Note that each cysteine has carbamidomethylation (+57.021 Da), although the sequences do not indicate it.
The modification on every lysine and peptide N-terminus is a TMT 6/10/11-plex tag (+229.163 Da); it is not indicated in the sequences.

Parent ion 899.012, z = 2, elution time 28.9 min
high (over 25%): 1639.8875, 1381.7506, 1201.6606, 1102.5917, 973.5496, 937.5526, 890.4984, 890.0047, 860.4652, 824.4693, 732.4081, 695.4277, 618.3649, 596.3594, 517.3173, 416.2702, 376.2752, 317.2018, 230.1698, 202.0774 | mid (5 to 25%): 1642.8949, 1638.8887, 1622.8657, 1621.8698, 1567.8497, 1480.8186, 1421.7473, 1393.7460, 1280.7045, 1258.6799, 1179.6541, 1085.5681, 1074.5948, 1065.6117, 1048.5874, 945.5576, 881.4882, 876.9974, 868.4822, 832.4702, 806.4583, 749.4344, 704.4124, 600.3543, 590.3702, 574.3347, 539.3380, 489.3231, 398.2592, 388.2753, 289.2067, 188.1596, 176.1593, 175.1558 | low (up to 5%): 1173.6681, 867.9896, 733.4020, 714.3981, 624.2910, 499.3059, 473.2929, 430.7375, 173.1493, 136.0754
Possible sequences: {"SVTTNQLEVGYK": "high"}
Calculated monoisotopic mass: 1796.0086 Da
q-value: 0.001
Protein match: TonB-dependent receptor (EU348_06015, A0A411DK81)
Protein positions: 607-618
Order taken from the database: none
Interpreted peaks: 376.2752 y1 +K; 539.3380 y2 +Y; 596.3594 y3 +G; 695.4277 y4 +V; 824.4693 y5 +E; 937.5526 y6 +L; 1065.6117 y7 +Q; 1179.6541 y8 +N; 1280.7045 y9 +T; 1381.7506 y10 +T; 1480.8186 y11 +V; 317.2018 b1 +S; 416.2702 b2 +V; 517.3173 b3 +T; 618.3649 b4 +T; 732.4081 b5 +N; 860.4652 b6 +Q; 973.5496 b7 +L; 1102.5917 b8 +E; 1201.6606 b9 +V; 1258.6799 b10 +G; 1421.7473 b11 +Y; 806.4583 y5-H2O; 1048.5874 y7-NH3; 398.2592 b2-H2O; 499.3059 b3-H2O; 600.3543 b4-H2O; 714.3981 b5-H2O; 1085.5681 b8-NH3; 289.2067 a1; 388.2753 a2; 489.3231 a3; 590.3702 a4; 704.4124 a5; 832.4702 a6; 945.5576 a7; 1074.5948 a8; 1173.6681 a9; 1393.7460 a11; 890.0047 prec-H2O²⁺; 890.4984 prec-NH3²⁺; 136.0754 imm. Y; 230.1698 whole tag

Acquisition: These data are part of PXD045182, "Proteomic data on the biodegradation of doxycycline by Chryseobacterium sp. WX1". The origin of the sample is Chryseobacterium sp. P567. The sample: strain: WX1; material: cells; time: 24 h; medium: doxycycline degradation medium. Digested with trypsin. Spectra were acquired by HCD fragmentation; the instrument was Orbitrap Exploris 480.